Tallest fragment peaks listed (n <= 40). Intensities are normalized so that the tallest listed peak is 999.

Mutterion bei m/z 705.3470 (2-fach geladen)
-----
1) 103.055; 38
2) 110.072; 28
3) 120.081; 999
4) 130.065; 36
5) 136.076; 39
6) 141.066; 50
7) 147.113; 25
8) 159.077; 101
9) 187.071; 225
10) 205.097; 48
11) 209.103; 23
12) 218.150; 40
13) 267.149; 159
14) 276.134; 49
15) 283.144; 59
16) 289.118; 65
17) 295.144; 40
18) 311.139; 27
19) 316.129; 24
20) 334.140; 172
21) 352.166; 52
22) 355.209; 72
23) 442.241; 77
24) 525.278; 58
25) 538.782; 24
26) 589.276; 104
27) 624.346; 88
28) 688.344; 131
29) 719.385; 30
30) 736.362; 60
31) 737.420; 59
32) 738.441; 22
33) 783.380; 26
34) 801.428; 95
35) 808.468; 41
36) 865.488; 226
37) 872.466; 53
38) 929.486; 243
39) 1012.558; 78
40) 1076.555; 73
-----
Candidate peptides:
1. GEFFGALVM[+15.9949]SHAK (prob. 99%)
Modifications: oxidation on M9; Molecular formula: C64H96N16O18S; Error: -1.0 ppm; Bonds covered: 11 of 12; Species: Drosophila melanogaster; Precursor neutral mass: 1408.679 Da
Peak labels:
120.081  imm. F
929.486  y9
865.488  y9-64
187.071  b2
334.140  b3
267.149  internal-FF-28
688.344  y6
589.276  y5
159.077  a2
801.428  y7
624.346  y6-64
1012.558  y10-64
442.241  y4
1076.555  y10
355.209  y3
525.278  y5-64
872.466  y8
352.166  internal-FFG
276.134  internal-FGA
205.097  internal-FG
808.468  y8-64
218.150  y2
295.144  internal-FF
110.072  imm. H
147.113  y1
316.129  b3-18
538.782  y10^2
209.103  internal-HA

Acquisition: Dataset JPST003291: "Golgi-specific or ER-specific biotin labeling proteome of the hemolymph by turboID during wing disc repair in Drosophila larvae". The sample was taken from Drosophila melanogaster. Experimental condition: material: larval hemolymph; genotype: fat body Mgat2-V5-TurboID (Golgi-targeted); treatment: wing disc ablation. Proteins were cut into peptides with trypsin. Spectra were recorded on Q Exactive using HCD fragmentation.